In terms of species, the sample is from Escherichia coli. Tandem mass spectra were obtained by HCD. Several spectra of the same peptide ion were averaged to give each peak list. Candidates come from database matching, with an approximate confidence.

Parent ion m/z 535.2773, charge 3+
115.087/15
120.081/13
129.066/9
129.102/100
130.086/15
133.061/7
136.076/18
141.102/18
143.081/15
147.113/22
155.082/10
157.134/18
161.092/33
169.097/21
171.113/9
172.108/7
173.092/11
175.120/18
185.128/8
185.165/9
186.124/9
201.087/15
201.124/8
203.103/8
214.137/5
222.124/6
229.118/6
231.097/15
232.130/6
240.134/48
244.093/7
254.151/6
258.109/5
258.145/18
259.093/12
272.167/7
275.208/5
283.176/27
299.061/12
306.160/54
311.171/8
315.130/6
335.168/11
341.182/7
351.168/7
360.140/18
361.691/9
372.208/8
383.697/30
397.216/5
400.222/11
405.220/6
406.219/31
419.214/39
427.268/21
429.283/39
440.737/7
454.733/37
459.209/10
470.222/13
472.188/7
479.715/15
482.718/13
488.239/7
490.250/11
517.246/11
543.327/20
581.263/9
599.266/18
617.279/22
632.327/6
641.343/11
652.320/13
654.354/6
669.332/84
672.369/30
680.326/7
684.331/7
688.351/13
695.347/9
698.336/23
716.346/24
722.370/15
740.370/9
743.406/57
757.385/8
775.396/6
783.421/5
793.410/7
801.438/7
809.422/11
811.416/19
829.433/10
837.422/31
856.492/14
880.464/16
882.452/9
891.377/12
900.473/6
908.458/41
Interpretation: EKTEEVI(diox)AENPGKK
Match probability: 99%
PTMs: dioxidation on I7
Elemental formula: C67H114N18O27
Monoisotopic mass: 1602.8101 Da
Source protein: 6-phosphogluconate dehydrogenase, decarboxylating (gnd, P00350)
Labelled peaks:
y1-H2O 129.10
y7 743.41
b2-H2O 240.13
y4 429.28
y6 672.37
int PGK 283.18
b6 716.35
b6-H2O 698.34
y1 147.11
b5 617.28
y5 543.33
int TEE 360.14
b5-H2O 599.27
b2 258.15
y1-NH3 130.09
a6 688.35
b4-H2O 470.22
int TEEV 459.21
y7^2+ 372.21
b4 488.24
b3-H2O 341.18
y5^2+ 272.17
int AEN 315.13
y6-H2O 654.35
int NPGK 397.22
y2 275.21